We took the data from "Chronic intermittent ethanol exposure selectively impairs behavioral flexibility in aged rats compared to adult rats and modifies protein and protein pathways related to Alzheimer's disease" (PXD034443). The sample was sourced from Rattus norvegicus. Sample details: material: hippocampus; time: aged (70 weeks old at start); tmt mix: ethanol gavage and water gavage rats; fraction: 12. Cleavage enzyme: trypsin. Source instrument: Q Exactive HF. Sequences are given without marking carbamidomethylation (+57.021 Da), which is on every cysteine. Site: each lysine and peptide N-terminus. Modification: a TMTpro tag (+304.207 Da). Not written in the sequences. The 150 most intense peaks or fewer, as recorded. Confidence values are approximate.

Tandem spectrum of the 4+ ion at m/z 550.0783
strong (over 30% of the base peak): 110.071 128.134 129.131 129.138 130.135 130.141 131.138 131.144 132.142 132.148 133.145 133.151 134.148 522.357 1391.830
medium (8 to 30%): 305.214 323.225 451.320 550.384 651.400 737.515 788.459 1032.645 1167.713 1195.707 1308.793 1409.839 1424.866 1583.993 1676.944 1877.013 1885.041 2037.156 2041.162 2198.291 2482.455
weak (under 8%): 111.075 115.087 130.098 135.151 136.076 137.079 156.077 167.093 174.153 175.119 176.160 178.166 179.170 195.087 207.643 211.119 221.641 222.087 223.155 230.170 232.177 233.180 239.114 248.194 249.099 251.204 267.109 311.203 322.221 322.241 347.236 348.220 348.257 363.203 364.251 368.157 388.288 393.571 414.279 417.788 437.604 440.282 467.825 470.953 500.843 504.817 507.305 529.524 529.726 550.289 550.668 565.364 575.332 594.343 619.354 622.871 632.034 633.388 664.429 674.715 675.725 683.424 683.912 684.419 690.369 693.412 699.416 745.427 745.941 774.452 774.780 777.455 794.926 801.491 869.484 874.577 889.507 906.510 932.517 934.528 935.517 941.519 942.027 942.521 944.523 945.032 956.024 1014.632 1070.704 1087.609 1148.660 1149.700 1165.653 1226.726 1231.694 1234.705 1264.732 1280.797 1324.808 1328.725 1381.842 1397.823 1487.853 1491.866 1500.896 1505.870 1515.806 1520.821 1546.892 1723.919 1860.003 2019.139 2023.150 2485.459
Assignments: 451.32 [y1+], 522.36 [y2+], 651.40 [y3+], 788.46 [y4+], 889.51 [y5+], 1165.65 [y7+], 221.64 [b1++], 874.58 [b2+], 311.20 [b3+++], 1032.65 [b4+], 1195.71 [b5+], 1308.79 [b6+], 1409.84 [b7+], 1546.89 [b8+], 633.39 [y3-H2O+], 1014.63 [b4-H2O+], 1391.83 [b7-H2O+], 414.28 [a1+], 1167.71 [a5+], 1280.80 [a6+], 1381.84 [a7+], 211.12 [int(TH-CO)], 239.11 [int(TH)], 249.10 [int(HE-H2O)], 267.11 [int(HE)], 368.16 [int(THE)], 110.07 [immonium H], 136.08 [immonium Y], 305.21 [whole tag], 128.13 [reporter], 129.13 [reporter], 129.14 [reporter], 130.14 [reporter], 130.14 [reporter], 131.14 [reporter], 131.14 [reporter], 132.14 [reporter], 132.15 [reporter], 133.15 [reporter], 133.15 [reporter], 134.15 [reporter], 135.15 [reporter], 111.08 [immonium H isotope], 137.08 [immonium Y isotope]
Top candidate: HKGTYLTHEAK
Estimated confidence: very high, 99%
Modifications: only the fixed ones; Elemental formula: C81[13C]21H164N20[15N]6O26; Monoisotopic mass: 2196.2837 Da; Matched intensity: 76%; Taxon: Rattus norvegicus; Stretches of unproven order: none